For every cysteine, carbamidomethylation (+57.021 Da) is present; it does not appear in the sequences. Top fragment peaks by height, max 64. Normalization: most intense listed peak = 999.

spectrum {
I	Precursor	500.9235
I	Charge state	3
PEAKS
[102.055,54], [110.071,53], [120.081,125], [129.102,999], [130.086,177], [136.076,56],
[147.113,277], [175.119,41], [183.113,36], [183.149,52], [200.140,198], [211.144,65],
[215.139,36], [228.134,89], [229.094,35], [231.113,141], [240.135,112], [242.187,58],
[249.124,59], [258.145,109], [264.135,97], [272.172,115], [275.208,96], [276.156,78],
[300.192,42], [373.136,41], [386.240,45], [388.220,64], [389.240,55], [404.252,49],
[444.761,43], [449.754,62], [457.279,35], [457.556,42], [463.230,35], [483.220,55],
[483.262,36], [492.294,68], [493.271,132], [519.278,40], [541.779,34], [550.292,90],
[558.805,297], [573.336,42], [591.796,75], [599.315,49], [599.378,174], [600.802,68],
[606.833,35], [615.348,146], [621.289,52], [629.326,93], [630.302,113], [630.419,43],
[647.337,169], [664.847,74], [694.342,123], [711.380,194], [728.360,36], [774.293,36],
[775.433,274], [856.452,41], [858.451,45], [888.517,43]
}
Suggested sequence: no reliable match

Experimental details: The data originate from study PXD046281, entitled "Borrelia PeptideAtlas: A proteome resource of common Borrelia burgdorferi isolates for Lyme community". The sample originates from Borreliella burgdorferi. Recorded for this sample: run type: fraction series; strain: B31-5A4; extract: total proteome, high pH reversed-phase fractionation; fraction: fraction 13.